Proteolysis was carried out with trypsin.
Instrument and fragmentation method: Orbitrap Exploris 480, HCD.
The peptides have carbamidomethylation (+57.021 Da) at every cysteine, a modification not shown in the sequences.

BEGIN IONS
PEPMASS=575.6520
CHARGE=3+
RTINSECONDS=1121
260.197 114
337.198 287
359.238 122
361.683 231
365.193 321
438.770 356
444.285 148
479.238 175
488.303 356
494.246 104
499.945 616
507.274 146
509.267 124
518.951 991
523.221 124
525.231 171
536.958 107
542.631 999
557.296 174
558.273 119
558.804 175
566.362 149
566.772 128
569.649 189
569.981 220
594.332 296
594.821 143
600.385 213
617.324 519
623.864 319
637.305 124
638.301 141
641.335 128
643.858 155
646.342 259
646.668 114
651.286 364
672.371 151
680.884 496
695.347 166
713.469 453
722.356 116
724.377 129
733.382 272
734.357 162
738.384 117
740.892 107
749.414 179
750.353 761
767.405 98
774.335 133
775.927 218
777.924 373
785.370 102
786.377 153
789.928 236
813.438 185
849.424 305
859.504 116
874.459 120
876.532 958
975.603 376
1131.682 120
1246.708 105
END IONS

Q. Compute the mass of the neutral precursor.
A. Take the m/z, subtract 1.00728, multiply what remains by 3, and you get 1723.934 Da.

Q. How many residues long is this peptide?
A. 16 residues.

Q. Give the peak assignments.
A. 260.197 is y2 +IK, 444.285 is y4 +PS, 600.385 is y5 +R, 713.469 is y6 +I, 876.532 is y7 +Y, 438.770 is y7++, 975.603 is y8 +V, 488.303 is y8++, 1131.682 is y10 +GV, 1246.708 is y11 +D, 623.864 is y11++, 680.884 is y12++ +N, 749.414 is y13++ +H, 499.945 is y13+++, 777.924 is y14++ +G, 518.951 is y14+++, 813.438 is y15++ +A, 542.631 is y15+++, 365.193 is b4, 479.238 is b5 +N, 651.286 is b7 +DG, 750.353 is b8 +V, 849.424 is b9 +V, 641.335 is b12++ +YIR, 733.382 is b14++ +PS, 789.928 is b15++ +I, 859.504 is y7-NH3, 672.371 is y12-NH3++, 740.892 is y13-NH3++, 724.377 is b14-H2O++, 337.198 is a4, 722.356 is a8, 569.649 is precursor-H2O+++, 569.981 is precursor-NH3+++

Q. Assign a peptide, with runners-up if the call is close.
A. VAGHNDGVVYIRPSIK
Reliability: confident, 99%